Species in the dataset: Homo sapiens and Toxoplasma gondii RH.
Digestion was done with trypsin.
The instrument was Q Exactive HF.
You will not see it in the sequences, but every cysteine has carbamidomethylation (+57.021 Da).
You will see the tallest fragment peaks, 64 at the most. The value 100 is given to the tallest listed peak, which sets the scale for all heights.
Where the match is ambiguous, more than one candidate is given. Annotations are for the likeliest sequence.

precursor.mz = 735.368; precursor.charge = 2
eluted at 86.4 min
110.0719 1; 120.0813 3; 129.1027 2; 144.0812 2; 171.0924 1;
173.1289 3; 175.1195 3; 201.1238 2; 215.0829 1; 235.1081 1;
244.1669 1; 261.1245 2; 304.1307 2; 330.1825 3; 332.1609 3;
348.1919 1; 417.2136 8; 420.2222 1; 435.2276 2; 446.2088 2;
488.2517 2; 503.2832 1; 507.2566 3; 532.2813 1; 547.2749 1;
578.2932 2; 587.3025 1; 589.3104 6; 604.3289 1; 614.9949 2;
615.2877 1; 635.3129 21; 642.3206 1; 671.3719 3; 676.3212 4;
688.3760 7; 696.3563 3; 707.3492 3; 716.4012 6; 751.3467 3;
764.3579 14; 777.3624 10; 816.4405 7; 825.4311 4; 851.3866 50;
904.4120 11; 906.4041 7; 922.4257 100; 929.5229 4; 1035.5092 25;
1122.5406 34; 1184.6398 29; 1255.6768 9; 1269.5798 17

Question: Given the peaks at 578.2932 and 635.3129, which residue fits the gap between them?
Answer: The gap is 57.0197, which matches glycine (G), residue mass 57.0215.

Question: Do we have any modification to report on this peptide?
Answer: None to report.

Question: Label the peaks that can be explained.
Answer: 175.1195 = y1, 420.2222 = y4, 507.2566 = y5, 578.2932 = y6, 635.3129 = y7, 764.3579 = y8, 851.3866 = y9, 922.4257 = y10, 1035.5092 = y11, 1122.5406 = y12, 201.1238 = b2, 348.1919 = b3, 435.2276 = b4, 332.1609 = y3-NH3, 904.4120 = y10-H2O, 330.1825 = b3-H2O, 417.2136 = b4-H2O, 688.3760 = b7-H2O, 173.1289 = a2, 235.1081 = int. SF, 120.0813 = imm F

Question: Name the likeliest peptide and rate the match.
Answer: LSFSIASEGASASSR
Assignment confidence: 99%

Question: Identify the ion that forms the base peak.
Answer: m/z 922.4257 = y10; the last 10 residues (ASEGASASSR), charge 1+.

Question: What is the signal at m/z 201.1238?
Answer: m/z 201.1238 represents b2, namely the first 2 residues (LS), charge 1+.

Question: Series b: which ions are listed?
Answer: b2, b3 and b4.